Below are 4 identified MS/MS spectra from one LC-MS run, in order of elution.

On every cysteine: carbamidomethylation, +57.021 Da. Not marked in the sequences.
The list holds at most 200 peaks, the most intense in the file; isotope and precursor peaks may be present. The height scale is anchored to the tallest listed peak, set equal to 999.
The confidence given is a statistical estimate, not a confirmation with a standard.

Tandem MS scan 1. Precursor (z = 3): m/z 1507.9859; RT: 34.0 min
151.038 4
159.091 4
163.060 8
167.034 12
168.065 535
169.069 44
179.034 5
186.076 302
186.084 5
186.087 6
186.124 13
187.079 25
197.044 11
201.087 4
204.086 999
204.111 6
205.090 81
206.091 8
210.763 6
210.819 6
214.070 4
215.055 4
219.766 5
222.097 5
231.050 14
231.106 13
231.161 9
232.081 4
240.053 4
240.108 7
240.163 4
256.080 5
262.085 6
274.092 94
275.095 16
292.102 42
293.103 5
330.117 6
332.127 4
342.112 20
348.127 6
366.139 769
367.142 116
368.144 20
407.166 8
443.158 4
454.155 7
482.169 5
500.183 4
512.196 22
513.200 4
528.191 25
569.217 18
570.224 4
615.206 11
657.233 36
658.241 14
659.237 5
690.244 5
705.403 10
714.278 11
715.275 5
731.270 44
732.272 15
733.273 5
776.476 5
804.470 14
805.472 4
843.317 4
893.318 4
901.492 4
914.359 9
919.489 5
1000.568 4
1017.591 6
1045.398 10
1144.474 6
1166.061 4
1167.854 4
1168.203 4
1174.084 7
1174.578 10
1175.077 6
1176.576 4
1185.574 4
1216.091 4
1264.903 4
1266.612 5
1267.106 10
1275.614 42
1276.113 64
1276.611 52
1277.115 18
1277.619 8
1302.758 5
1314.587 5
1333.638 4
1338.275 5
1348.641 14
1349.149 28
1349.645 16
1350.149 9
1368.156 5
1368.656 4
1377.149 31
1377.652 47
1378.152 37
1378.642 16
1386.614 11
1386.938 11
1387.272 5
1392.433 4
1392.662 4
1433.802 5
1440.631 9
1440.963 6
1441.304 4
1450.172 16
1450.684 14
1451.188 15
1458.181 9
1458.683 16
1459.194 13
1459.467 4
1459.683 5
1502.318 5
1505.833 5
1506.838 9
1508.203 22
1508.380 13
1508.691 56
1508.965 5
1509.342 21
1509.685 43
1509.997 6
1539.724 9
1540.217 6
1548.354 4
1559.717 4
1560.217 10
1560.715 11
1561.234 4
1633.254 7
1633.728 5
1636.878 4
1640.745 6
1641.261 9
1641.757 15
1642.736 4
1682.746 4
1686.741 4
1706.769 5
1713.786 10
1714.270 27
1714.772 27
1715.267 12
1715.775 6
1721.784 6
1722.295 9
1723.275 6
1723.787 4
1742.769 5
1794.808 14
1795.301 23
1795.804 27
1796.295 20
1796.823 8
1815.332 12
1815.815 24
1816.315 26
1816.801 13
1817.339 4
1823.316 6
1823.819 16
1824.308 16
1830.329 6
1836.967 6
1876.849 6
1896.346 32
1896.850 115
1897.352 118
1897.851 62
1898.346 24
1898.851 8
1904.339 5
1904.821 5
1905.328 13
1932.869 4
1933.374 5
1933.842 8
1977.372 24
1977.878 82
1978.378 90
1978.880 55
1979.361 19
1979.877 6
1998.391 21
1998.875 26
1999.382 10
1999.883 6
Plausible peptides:
* LAGKPTHVNVSVVMAEVDGTCY carrying about 2175 Da of N-glycan of unsettled composition	highly likely
Measured neutral mass: 4520.936 Da
Ions assigned: 168.065 oxonium HexNAc-2H2O, 169.069 oxonium HexNAc-2H2O isotope, 186.076 oxonium HexNAc-H2O, 186.124 internal GK, 201.087 internal AE, 204.086 oxonium HexNAc, 205.090 oxonium HexNAc isotope, 206.091 oxonium HexNAc 2nd isotope, 262.085 internal TC, 332.127 internal MAE, 342.112 y2, 366.139 oxonium HexHexNAc, 367.142 oxonium HexHexNAc isotope, 368.144 oxonium HexHexNAc 2nd isotope, 482.169 y4-H2O, 512.196 oxonium HexHexNAcFuc, 513.200 oxonium HexHexNAcFuc isotope, 528.191 oxonium Hex2HexNAc, 615.206 y5, 705.403 b7, 714.278 y6, 715.275 y6 isotope, 776.476 a8, 804.470 b8, 805.472 b8 isotope, 1275.614 Y1++, 1276.113 Y1++ isotope, 1276.611 Y1++ 2nd isotope, 1277.115 Y1++ 3rd isotope, 1348.641 Y1+Fuc++, 1349.149 Y1+Fuc++ isotope, 1349.645 Y1+Fuc++ 2nd isotope, 1350.149 Y1+Fuc++ 3rd isotope, 1377.149 Y2++, 1377.652 Y2++ isotope, 1378.152 Y2++ 2nd isotope, 1378.642 Y2++ 3rd isotope, 1450.172 Y2+Fuc++, 1450.684 Y2+Fuc++ isotope, 1451.188 Y2+Fuc++ 2nd isotope

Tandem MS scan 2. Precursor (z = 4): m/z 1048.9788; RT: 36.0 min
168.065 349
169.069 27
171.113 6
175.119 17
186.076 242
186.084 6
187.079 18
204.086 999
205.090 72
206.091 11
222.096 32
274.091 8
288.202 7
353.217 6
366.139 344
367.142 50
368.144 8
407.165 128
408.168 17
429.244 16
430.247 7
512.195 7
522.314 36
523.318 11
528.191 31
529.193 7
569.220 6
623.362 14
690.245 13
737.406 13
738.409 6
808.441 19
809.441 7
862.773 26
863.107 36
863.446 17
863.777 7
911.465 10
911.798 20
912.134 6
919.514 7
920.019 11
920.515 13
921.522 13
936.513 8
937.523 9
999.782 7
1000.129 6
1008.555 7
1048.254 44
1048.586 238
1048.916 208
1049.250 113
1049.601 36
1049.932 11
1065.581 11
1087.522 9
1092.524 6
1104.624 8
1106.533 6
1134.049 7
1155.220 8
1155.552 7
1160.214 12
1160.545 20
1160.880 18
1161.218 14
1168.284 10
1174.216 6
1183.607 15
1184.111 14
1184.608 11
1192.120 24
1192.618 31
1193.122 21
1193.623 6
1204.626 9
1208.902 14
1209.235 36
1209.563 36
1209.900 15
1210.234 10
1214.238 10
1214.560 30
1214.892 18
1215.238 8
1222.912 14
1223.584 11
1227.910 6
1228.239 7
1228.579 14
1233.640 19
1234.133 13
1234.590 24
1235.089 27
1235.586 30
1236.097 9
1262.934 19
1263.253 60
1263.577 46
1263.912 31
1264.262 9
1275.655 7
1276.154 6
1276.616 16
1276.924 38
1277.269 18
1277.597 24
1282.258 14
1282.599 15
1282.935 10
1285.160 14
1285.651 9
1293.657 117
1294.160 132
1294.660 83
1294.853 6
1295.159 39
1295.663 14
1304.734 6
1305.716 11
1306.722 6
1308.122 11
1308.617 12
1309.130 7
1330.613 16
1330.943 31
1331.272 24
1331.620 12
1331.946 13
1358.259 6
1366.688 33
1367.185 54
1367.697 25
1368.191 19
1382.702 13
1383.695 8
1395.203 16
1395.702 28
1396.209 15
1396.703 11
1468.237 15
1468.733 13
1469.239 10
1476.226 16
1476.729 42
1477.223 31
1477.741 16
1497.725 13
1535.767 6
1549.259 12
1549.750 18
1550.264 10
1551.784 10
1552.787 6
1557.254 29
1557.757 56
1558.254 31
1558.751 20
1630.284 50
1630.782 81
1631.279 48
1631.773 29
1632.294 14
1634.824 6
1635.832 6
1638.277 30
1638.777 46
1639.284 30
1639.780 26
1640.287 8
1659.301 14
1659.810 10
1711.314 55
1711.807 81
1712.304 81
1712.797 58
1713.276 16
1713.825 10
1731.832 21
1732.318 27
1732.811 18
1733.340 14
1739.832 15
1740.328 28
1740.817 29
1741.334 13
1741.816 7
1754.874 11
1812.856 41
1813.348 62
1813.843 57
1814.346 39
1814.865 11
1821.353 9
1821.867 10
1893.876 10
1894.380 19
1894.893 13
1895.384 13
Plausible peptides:
* LGLSFNSISAVDN(+1809.67)GSLANTPHLR	highly likely
Bond coverage: 7 of 22 | Measured neutral mass: 4191.886 Da | Residues the ladder does not order: L1-N13, G14-S15, P20-L22
Ions assigned: 168.065 oxonium HexNAc-2H2O, 169.069 oxonium HexNAc-2H2O isotope, 171.113 internal GL, 175.119 y1, 186.076 oxonium HexNAc-H2O, 187.079 oxonium HexNAc-H2O isotope, 204.086 oxonium HexNAc, 205.090 oxonium HexNAc isotope, 206.091 oxonium HexNAc 2nd isotope, 366.139 oxonium HexHexNAc, 367.142 oxonium HexHexNAc isotope, 368.144 oxonium HexHexNAc 2nd isotope, 522.314 y4, 523.318 y4 isotope, 528.191 oxonium Hex2HexNAc, 529.193 oxonium Hex2HexNAc isotope, 623.362 y5, 737.406 y6, 738.409 y6 isotope, 808.441 y7, 809.441 y7 isotope, 862.773 Y1+++, 863.107 Y1+++ isotope, 863.446 Y1+++ 2nd isotope, 863.777 Y1+++ 3rd isotope, 911.465 Y1+Fuc+++, 911.798 Y1+Fuc+++ isotope, 912.134 Y1+Fuc+++ 2nd isotope, 921.522 y8, 1065.581 y10, 1192.120 Y0++, 1192.618 Y0++ isotope, 1193.122 Y0++ 2nd isotope, 1193.623 Y0++ 3rd isotope, 1293.657 Y1++, 1294.160 Y1++ isotope, 1294.660 Y1++ 2nd isotope, 1295.159 Y1++ 3rd isotope, 1366.688 Y1+Fuc++, 1367.185 Y1+Fuc++ isotope, 1367.697 Y1+Fuc++ 2nd isotope, 1368.191 Y1+Fuc++ 3rd isotope, 1395.203 Y2++, 1395.702 Y2++ isotope, 1396.209 Y2++ 2nd isotope, 1396.703 Y2++ 3rd isotope, 1468.237 Y2+Fuc++, 1468.733 Y2+Fuc++ isotope, 1469.239 Y2+Fuc++ 2nd isotope, 1476.226 Y3++, 1476.729 Y3++ isotope, 1477.223 Y3++ 2nd isotope, 1557.254 Y4++, 1557.757 Y4++ isotope, 1558.254 Y4++ 2nd isotope, 1558.751 Y4++ 3rd isotope, 1638.277 Y5++, 1638.777 Y5++ isotope, 1639.284 Y5++ 2nd isotope, 1639.780 Y5++ 3rd isotope

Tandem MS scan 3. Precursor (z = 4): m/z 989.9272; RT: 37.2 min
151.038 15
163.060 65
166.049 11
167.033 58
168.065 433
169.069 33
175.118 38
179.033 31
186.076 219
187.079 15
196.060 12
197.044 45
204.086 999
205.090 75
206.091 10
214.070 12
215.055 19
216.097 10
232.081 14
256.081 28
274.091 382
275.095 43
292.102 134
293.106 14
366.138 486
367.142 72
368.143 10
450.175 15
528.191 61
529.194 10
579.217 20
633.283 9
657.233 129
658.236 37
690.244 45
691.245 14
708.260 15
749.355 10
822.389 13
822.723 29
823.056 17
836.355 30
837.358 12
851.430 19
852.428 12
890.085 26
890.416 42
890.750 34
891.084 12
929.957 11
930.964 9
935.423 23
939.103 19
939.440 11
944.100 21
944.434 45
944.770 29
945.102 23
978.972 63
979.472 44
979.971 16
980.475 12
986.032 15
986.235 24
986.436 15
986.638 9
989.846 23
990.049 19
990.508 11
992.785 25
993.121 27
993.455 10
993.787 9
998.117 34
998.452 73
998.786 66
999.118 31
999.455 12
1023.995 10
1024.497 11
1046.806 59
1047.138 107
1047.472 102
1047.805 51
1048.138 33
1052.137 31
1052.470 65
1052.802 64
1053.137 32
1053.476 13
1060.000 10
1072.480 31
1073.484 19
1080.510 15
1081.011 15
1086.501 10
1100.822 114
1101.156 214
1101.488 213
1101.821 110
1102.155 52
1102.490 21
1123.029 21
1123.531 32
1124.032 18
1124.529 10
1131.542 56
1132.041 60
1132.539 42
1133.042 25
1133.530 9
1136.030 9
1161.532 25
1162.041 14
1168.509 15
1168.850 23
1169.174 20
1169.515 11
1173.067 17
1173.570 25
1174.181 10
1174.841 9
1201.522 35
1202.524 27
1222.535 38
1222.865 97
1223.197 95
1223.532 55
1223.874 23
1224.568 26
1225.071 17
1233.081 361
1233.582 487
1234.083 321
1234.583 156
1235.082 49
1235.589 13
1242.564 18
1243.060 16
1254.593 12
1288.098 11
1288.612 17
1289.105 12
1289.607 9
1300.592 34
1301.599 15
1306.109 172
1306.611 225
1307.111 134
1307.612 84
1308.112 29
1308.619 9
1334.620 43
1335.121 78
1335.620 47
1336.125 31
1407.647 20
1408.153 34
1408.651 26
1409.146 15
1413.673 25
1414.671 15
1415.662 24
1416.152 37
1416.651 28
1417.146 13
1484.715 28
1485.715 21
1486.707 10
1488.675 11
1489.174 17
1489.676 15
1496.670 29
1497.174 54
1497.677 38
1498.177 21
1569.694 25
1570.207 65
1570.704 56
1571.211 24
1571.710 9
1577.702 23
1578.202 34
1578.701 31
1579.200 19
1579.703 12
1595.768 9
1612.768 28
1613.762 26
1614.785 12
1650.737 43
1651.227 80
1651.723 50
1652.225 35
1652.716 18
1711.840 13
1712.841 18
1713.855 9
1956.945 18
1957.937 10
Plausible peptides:
* TN(+1694.60)STFVQALVEHVKEECDR	highly likely
Bond coverage: 15 of 18 | Measured neutral mass: 3955.680 Da | Residues the ladder does not order: T1-N2, S3-T4, C17-D18
Ions assigned: 168.065 oxonium HexNAc-2H2O, 169.069 oxonium HexNAc-2H2O isotope, 175.118 y1, 186.076 oxonium HexNAc-H2O, 187.079 oxonium HexNAc-H2O isotope, 204.086 oxonium HexNAc, 205.090 oxonium HexNAc isotope, 206.091 oxonium HexNAc 2nd isotope, 216.097 b2, 274.091 oxonium NeuAc-H2O, 275.095 oxonium NeuAc-H2O isotope, 292.102 oxonium NeuAc, 293.106 oxonium NeuAc isotope, 366.138 oxonium HexHexNAc, 367.142 oxonium HexHexNAc isotope, 368.143 oxonium HexHexNAc 2nd isotope, 450.175 y3, 528.191 oxonium Hex2HexNAc, 529.194 oxonium Hex2HexNAc isotope, 579.217 y4, 657.233 oxonium HexHexNAcNeuAc, 658.236 oxonium HexHexNAcNeuAc isotope, 690.244 y5-H2O, 691.245 y5-H2O isotope, 708.260 y5, 822.389 Y1+++, 822.723 Y1+++ isotope, 823.056 Y1+++ 2nd isotope, 836.355 y6, 837.358 y6 isotope, 890.085 Y2+++, 890.416 Y2+++ isotope, 890.750 Y2+++ 2nd isotope, 891.084 Y2+++ 3rd isotope, 929.957 y15++, 935.423 y7, 944.100 Y3+++, 944.434 Y3+++ isotope, 944.770 Y3+++ 2nd isotope, 945.102 Y3+++ 3rd isotope, 998.117 Y4+++, 998.452 Y4+++ isotope, 998.786 Y4+++ 2nd isotope, 999.118 Y4+++ 3rd isotope, 1023.995 y17++, 1024.497 y17++ isotope, 1052.137 Y5+++, 1052.470 Y5+++ isotope, 1052.802 Y5+++ 2nd isotope, 1053.137 Y5+++ 3rd isotope, 1072.480 y8, 1073.484 y8 isotope, 1131.542 Y0++, 1132.041 Y0++ isotope, 1132.539 Y0++ 2nd isotope, 1133.042 Y0++ 3rd isotope, 1201.522 y9, 1202.524 y9 isotope, 1233.081 Y1++, 1233.582 Y1++ isotope, 1234.083 Y1++ 2nd isotope, 1234.583 Y1++ 3rd isotope, 1300.592 y10, 1301.599 y10 isotope, 1306.109 Y1+Fuc++, 1306.611 Y1+Fuc++ isotope, 1307.111 Y1+Fuc++ 2nd isotope, 1307.612 Y1+Fuc++ 3rd isotope, 1334.620 Y2++, 1335.121 Y2++ isotope, 1335.620 Y2++ 2nd isotope, 1336.125 Y2++ 3rd isotope, 1407.647 Y2+Fuc++, 1408.153 Y2+Fuc++ isotope, 1408.651 Y2+Fuc++ 2nd isotope, 1409.146 Y2+Fuc++ 3rd isotope, 1413.673 y11, 1414.671 y11 isotope, 1415.662 y11 2nd isotope, 1484.715 y12, 1485.715 y12 isotope, 1486.707 y12 2nd isotope, 1496.670 Y4++, 1497.174 Y4++ isotope, 1497.677 Y4++ 2nd isotope, 1498.177 Y4++ 3rd isotope, 1577.702 Y5++, 1578.202 Y5++ isotope, 1578.701 Y5++ 2nd isotope, 1579.200 Y5++ 3rd isotope, 1612.768 y13, 1613.762 y13 isotope, 1711.840 y14, 1712.841 y14 isotope, 1713.855 y14 2nd isotope

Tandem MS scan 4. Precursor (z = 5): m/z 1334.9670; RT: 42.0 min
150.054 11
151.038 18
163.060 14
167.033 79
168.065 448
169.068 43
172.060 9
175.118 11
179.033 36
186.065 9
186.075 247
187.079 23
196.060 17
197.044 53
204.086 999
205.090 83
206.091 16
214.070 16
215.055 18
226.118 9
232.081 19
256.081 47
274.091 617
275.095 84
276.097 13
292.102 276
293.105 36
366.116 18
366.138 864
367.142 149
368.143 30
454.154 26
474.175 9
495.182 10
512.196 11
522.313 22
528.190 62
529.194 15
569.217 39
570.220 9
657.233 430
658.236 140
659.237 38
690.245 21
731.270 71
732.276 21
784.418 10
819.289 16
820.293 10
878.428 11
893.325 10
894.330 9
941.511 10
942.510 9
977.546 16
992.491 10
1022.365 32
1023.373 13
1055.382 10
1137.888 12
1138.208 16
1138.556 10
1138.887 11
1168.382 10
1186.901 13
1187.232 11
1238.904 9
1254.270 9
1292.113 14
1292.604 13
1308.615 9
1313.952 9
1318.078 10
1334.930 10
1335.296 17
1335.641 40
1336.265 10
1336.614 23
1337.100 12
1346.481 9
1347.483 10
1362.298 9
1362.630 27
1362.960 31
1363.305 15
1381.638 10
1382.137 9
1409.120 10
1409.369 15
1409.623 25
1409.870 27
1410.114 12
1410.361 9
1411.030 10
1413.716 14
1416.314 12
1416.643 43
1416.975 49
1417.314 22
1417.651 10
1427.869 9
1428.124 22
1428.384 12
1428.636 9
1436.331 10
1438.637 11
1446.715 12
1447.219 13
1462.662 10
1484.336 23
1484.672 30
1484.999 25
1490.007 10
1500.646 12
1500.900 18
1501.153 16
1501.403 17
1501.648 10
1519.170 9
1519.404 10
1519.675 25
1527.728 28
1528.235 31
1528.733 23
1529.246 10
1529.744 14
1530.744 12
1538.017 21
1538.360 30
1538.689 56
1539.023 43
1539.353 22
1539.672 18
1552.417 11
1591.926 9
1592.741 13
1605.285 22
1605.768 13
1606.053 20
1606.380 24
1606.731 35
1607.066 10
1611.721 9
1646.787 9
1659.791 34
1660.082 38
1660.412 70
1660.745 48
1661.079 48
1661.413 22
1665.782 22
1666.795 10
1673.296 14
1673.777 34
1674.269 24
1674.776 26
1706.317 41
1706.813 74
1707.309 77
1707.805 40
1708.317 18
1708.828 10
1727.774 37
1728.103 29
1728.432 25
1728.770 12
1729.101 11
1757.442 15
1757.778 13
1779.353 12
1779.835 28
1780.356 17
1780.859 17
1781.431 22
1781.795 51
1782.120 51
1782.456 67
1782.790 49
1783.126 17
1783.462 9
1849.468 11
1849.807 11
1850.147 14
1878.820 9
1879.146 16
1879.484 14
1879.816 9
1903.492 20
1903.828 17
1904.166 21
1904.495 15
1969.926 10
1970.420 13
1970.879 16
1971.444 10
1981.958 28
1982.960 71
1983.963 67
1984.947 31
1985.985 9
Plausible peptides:
* IN(+3460.21)GTQICPNDLVAFHDFSSDLENVPHLR at M+2	highly likely
Bond coverage: 6 of 27 | Measured neutral mass: 6669.799 Da (M+2 peak) | Residues the ladder does not order: I1-L11, V12-F14, H15-D16, F17-D20, L21-V24, P25-L27
Ions assigned: 168.065 oxonium HexNAc-2H2O, 169.068 oxonium HexNAc-2H2O isotope, 175.118 y1, 186.075 oxonium HexNAc-H2O, 187.079 oxonium HexNAc-H2O isotope, 204.086 oxonium HexNAc, 205.090 oxonium HexNAc isotope, 206.091 oxonium HexNAc 2nd isotope, 274.091 oxonium NeuAc-H2O, 275.095 oxonium NeuAc-H2O isotope, 276.097 oxonium NeuAc-H2O 2nd isotope, 292.102 oxonium NeuAc, 293.105 oxonium NeuAc isotope, 366.138 oxonium HexHexNAc, 367.142 oxonium HexHexNAc isotope, 368.143 oxonium HexHexNAc 2nd isotope, 512.196 oxonium HexHexNAcFuc, 522.313 y4, 528.190 oxonium Hex2HexNAc, 529.194 oxonium Hex2HexNAc isotope, 657.233 oxonium HexHexNAcNeuAc, 658.236 oxonium HexHexNAcNeuAc isotope, 659.237 oxonium HexHexNAcNeuAc 2nd isotope, 977.546 y8, 1137.888 Y1+++, 1413.716 y12, 1665.782 y14, 1666.795 y14 isotope, 1706.317 Y1++, 1706.813 Y1++ isotope, 1707.309 Y1++ 2nd isotope, 1707.805 Y1++ 3rd isotope, 1779.353 Y1+Fuc++, 1982.960 y17, 1983.963 y17 isotope

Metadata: The proteins had been digested by trypsin. Note that fragmentation was by HCD.